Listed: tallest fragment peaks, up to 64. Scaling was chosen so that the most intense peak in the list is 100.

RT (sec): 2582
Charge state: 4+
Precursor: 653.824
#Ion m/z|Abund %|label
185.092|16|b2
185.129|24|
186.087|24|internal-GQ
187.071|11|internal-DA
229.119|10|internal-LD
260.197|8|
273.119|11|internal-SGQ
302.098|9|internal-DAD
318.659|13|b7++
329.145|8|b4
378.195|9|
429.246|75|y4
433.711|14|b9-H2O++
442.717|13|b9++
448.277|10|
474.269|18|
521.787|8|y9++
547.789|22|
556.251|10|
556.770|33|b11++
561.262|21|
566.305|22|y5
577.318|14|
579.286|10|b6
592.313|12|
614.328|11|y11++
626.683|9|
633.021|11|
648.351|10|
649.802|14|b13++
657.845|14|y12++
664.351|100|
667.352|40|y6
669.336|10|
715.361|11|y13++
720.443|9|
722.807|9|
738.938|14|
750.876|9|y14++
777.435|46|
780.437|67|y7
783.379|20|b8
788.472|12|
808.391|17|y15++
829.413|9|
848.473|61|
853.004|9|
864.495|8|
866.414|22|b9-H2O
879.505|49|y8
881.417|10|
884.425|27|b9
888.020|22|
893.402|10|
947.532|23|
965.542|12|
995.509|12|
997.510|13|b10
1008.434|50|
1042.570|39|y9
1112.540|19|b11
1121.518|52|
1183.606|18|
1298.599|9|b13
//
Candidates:
1. (+26)-TGSGIHGFTLDADSGQYVLTHPNAK (confidence 40%)
Neutral mass: 2611.267 Da

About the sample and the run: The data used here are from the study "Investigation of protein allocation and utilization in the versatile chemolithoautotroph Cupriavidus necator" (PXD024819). Sample origin: Cupriavidus necator H16. Sample conditions: strain: H16 (DSM 428); genome: GCA_000009285.2; material: whole cells; setting: chemostat steady state; medium: minimal medium, ammonium limitation (fructose carbon source); dilution rate: 0.25 per hour. The protein sample was treated with trypsin for digestion. Note that the data were acquired on Q Exactive HF with HCD fragmentation.